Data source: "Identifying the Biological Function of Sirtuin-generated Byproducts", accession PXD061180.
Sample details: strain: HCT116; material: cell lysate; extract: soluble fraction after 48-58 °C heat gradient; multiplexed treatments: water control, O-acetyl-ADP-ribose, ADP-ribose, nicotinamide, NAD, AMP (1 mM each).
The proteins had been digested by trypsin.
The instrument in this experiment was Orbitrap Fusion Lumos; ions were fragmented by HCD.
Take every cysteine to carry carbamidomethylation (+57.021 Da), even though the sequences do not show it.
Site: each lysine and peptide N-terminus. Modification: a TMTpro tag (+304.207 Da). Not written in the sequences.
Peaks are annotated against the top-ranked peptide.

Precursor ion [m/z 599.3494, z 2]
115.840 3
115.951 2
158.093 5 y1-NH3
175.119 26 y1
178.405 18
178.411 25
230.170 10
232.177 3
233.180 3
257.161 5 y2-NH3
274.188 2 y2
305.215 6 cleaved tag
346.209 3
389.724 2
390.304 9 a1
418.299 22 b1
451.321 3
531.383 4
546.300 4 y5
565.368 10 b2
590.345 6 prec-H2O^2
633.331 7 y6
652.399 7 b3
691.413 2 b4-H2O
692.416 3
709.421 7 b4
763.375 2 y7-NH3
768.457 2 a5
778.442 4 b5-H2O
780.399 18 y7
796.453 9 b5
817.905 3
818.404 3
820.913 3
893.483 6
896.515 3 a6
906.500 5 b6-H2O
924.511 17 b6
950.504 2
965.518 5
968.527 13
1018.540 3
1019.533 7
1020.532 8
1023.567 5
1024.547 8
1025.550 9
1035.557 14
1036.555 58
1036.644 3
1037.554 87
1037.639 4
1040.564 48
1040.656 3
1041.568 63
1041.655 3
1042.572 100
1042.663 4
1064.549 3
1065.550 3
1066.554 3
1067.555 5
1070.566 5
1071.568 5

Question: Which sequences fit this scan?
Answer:
#1 LFSGSQVR	99%

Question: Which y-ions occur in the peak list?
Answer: y1, y2, y5, y6 and y7.

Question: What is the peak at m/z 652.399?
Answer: m/z 652.399 corresponds to b3, i.e. the first 3 residues (LFS), charge 1+.

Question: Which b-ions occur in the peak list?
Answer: b1, b2, b3, b4, b5 and b6.